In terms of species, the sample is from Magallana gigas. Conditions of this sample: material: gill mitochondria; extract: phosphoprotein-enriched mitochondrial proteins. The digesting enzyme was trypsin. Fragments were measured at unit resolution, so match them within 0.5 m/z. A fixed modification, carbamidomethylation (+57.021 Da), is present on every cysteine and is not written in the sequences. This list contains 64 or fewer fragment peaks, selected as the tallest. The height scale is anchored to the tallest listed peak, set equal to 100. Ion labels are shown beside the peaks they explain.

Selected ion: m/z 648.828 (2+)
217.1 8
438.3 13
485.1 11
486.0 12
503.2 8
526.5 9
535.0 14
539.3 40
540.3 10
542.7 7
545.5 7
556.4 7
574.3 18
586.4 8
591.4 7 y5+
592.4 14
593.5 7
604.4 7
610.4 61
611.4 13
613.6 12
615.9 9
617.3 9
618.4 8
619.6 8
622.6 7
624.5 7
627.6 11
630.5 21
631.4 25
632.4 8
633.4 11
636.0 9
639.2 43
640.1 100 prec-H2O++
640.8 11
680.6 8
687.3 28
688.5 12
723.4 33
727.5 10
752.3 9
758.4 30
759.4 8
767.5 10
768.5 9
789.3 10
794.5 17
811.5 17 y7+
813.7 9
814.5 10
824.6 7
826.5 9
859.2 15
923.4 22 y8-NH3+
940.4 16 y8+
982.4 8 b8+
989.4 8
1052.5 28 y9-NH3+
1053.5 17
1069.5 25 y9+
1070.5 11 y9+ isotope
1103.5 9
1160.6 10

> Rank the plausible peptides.
NLEEGYLYAPK
Probability correct: 99%

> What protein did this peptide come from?
Uncharacterized protein (A0A8W8LE31), residues 230 to 240 (not unique: other genes encoding it, 1).

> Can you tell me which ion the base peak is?
Assignment for m/z 640.1: prec-H2O++, i.e. the whole peptide after loss of water.